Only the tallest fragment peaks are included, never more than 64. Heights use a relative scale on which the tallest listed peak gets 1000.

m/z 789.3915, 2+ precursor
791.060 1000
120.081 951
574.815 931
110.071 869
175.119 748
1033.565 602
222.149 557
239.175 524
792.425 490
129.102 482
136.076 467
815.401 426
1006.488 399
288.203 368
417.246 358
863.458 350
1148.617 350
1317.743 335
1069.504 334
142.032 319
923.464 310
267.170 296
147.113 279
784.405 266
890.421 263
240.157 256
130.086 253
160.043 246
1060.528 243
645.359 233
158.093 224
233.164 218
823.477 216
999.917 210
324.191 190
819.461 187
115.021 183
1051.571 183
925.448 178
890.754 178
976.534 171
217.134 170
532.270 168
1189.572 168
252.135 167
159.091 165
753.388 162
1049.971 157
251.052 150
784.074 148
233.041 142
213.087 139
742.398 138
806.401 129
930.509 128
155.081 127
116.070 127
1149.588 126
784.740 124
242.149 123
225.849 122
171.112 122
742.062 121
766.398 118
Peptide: LFQEHMFEVLER (prob. 99%)
Mods: none | Formula: C72H108N18O20S | Matched intensity: 25% | Cleavages seen: 7 of 11 | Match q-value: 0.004 | Protein: Protein polybromo-1 (PBRM1, Q86U86) | Precursor neutral mass: 1576.768 Da | Residues whose order the peaks leave open: L1-Q3, E8-V9, L10-E11
Peak assignments:
791.060 1000 ?
120.081 951 Imm-F
574.815 931 ?
110.071 869 Imm-H
175.119 748 y1
1033.565 602 ?
222.149 557 ?
239.175 524 ?
792.425 490 y6
129.102 482 ?
136.076 467 ?
815.401 426 ?
1006.488 399 ?
288.203 368 ?
417.246 358 y3
863.458 350 ?
1148.617 350 ?
1317.743 335 ?
1069.504 334 ?
142.032 319 ?
923.464 310 y7
267.170 296 ?
147.113 279 ?
784.405 266 ?
890.421 263 ?
240.157 256 ?
130.086 253 ?
160.043 246 ?
1060.528 243 y8
645.359 233 y5
158.093 224 y1-17
233.164 218 a2
823.477 216 ?
999.917 210 ?
324.191 190 ?
819.461 187 ?
115.021 183 ?
1051.571 183 ?
925.448 178 ?
890.754 178 ?
976.534 171 ?
217.134 170 ?
532.270 168 ?
1189.572 168 y9
252.135 167 ?
159.091 165 ?
753.388 162 ?
1049.971 157 ?
251.052 150 ?
784.074 148 ?
233.041 142 ?
213.087 139 ?
742.398 138 ?
806.401 129 ?
930.509 128 ?
155.081 127 ?
116.070 127 ?
1149.588 126 ?
784.740 124 ?
242.149 123 ?
225.849 122 ?
171.112 122 ?
742.062 121 ?
766.398 118 ?

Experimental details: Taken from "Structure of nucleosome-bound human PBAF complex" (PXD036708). The analysed material came from Homo sapiens. Recorded for this sample: strain: Expi293F; material: purified recombinant PBAF complex bound to acetylated nucleosome; treatment: DSS cross-linking with ADP-BeF3. Protein cleavage by trypsin. The spectra come from Q Exactive, and fragmentation was by HCD.